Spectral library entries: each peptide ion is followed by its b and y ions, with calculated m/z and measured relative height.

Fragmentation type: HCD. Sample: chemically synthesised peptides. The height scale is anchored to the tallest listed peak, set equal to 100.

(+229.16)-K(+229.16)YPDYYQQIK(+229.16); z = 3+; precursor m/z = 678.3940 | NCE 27
• "481.789","100" b4++
• "708.882","31" b7++
• "644.853","26" b6++
• "772.911","25" b8++
• "1071.604","24" y6+
• "376.276","20" y1+
• "617.418","19" y3+
• "489.360","17" y2+
• "563.321","15" b5++
• "375.749","12" b2++
• "745.477","12" y4+
• "829.453","10" b9++
• "908.540","5" y5+
• "1283.683","4" y8+
• "294.218","3" b1++
• "587.428","3" b1+
• "642.345","3" y8++
• "750.491","3" b2+
• "962.571","3" b4+
• "1125.635","2" b5+
• "1288.698","2" b6+
• "373.242","1" y4++

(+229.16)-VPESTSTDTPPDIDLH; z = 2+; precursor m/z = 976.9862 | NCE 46
• "156.077","100" y1+
• "329.239","59" b1+
• "269.161","13" y2+
• "555.334","13" b3+
• "642.366","7" b4+
• "1046.520","7" b8+
• "743.414","5" b5+
• "384.188","4" y3+
• "426.291","2" b2+
• "497.272","2" y4+
• "709.352","2" y6+
• "806.404","2" y7+
• "830.446","2" b6+
• "1147.568","1" b9+

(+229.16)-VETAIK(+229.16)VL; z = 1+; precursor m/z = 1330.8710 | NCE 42
• "630.366","100" b4+
• "559.329","93" b3+
• "458.281","71" b2+
• "329.239","41" b1+
• "743.450","24" b5+
• "588.428","23" y3+
• "1100.708","12" b6+
• "701.512","8" y4+
• "772.549","4" y5+
• "873.597","4" y6+
• "1199.776","2" b7+

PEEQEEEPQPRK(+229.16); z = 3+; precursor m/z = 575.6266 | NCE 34
• "749.889","100" y10++
• "814.410","58" y11++
• "427.774","53" y5++
• "621.338","45" y8++
• "685.367","41" y9++
• "227.103","38" b2+
• "556.817","32" y7++
• "492.295","22" y6++
• "356.145","17" b3+
• "484.204","6" b4+
• "376.276","3" y1+
• "613.246","3" b5+
• "871.332","3" b7+
• "315.218","2" y3++
• "379.248","1" y4++
• "629.430","1" y3+

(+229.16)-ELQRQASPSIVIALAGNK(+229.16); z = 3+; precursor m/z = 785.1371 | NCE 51
• "600.355","100" b3+
• "613.838","100" b9++
• "359.213","88" b1+
• "472.297","62" b2+
• "618.377","57" y4+
• "376.276","56" y1+
• "547.340","55" y3+
• "378.732","34" b4++
• "521.796","34" b7++
• "670.380","28" b10++
• "756.457","27" b4+
• "490.319","22" y2+
• "442.761","18" b5++
• "570.322","16" b8++
• "1226.669","13" b9+
• "731.461","12" y5+
• "478.280","11" b6++
• "1042.584","11" b7+
• "802.498","10" y6+
• "719.914","9" b11++
• "884.515","6" b5+

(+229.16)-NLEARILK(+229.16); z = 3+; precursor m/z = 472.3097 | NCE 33
• "415.295","100" y5++
• "586.340","39" b3+
• "489.360","18" y2+
• "376.276","16" y1+
• "407.243","13" b5++
• "457.297","10" b2+
• "602.444","10" y3+
• "344.213","5" b1+
• "520.327","3" b7++
• "536.358","3" y7++
• "463.785","2" b6++
• "657.377","2" b4+
• "379.776","1" y4++
• "479.816","1" y6++

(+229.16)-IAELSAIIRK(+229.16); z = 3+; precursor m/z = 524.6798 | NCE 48
• "543.334","100" b3+
• "376.276","61" y1+
• "743.450","54" b5+
• "414.291","43" b2+
• "656.418","41" b4+
• "343.254","39" b1+
• "814.487","24" b6+
• "916.614","11" y6+
• "1229.778","11" y9+
• "415.295","9" y5++
• "615.393","9" y9++
• "1029.698","9" y7+
• "927.571","7" b7+
• "645.461","4" y3+
• "829.582","4" y5+
• "1158.741","4" y8+
• "532.377","2" y2+
• "758.545","2" y4+